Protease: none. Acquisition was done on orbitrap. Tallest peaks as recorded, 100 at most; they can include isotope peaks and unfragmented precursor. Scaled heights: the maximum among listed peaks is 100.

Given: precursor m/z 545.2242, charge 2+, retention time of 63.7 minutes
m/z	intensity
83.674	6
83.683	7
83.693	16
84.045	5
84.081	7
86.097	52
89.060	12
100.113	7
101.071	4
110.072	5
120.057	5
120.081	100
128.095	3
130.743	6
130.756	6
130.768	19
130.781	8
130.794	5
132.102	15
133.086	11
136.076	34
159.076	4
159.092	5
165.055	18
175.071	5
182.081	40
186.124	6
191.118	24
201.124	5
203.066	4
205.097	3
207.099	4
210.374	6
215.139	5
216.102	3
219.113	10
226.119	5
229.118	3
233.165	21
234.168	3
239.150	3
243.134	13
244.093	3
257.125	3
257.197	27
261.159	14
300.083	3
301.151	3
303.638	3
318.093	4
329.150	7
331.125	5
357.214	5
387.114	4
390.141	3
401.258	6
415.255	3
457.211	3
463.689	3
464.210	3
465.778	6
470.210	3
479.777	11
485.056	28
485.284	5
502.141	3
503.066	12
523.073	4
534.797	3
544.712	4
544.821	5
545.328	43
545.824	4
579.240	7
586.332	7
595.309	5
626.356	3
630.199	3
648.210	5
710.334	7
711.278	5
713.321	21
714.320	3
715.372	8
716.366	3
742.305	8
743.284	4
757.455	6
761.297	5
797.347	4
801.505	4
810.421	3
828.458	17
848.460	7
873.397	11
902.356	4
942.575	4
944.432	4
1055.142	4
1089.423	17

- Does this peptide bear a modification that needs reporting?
  No, nothing to report.

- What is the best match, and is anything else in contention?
  DSDSDQLFY
Probability: 98%

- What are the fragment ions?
  84.045 imm(Q-NH3) | 86.097 imm(L/I) | 101.071 imm(Q) | 120.081 imm(F) | 136.076 imm(Y) | 175.071 a2 | 182.081 y1 | 203.066 b2 | 300.083 b3-H2O | 318.093 b3 | 329.150 y2 | 331.125 internal SDQ | 387.114 b4-H2O | 502.141 b5-H2O | 630.199 b6-H2O | 648.210 b6 | 743.284 b7-H2O | 761.297 b7